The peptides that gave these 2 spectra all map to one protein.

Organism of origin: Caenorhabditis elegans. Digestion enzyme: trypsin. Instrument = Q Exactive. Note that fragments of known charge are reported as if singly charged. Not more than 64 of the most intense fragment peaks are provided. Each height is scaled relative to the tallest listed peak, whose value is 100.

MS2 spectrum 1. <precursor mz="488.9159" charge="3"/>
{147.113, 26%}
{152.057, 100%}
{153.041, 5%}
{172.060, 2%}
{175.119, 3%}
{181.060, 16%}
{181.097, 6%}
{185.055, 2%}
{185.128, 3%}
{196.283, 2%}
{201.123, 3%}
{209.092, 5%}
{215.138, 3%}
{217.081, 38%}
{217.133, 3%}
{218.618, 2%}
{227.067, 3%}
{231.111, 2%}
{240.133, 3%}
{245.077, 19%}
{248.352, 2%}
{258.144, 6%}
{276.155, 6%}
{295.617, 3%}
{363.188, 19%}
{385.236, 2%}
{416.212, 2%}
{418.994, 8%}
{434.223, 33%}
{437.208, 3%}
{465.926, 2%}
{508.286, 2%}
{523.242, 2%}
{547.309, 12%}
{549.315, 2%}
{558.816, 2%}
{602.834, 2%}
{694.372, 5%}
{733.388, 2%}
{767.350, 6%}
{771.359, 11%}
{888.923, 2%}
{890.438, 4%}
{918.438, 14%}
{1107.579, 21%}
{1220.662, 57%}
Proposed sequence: DEIREQFLASEK
ID confidence: high
Alternatives: none
Ion assignments: 147.113 y1, 185.128 internal LA, 217.081 a2, 227.067 b2-H2O, 245.077 b2, 258.144 y2-H2O, 276.155 y2, 363.188 y3, 416.212 y4-H2O, 434.223 y4, 547.309 y5, 694.372 y6, 771.359 b6, 890.438 a7, 918.438 b7, 1107.579 y9, 1220.662 y10

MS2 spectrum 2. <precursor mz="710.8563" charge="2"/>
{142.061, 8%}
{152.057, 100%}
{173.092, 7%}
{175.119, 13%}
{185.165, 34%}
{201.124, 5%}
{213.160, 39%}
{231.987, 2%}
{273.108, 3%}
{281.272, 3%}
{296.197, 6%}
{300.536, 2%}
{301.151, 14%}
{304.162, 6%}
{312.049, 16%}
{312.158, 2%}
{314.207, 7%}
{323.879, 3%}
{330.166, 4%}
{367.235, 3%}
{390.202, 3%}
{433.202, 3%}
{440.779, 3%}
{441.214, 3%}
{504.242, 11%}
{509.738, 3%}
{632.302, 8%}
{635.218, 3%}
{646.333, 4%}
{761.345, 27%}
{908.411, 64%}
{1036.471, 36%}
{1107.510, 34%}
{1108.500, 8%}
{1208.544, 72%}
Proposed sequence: VLTAQFEQAEER
ID confidence: high
Alternatives: none
Ion assignments: 173.092 internal TA, 175.119 y1, 185.165 a2, 213.160 b2, 296.197 b3-H2O, 301.151 internal TAQ, 304.162 y2, 314.207 b3, 367.235 b4-H2O, 433.202 y3, 504.242 y4, 509.738 y8-H2O++, 632.302 y5, 761.345 y6, 908.411 y7, 1036.471 y8, 1107.510 y9, 1208.544 y10

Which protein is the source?
Myosin-3 (myo-3, P12844).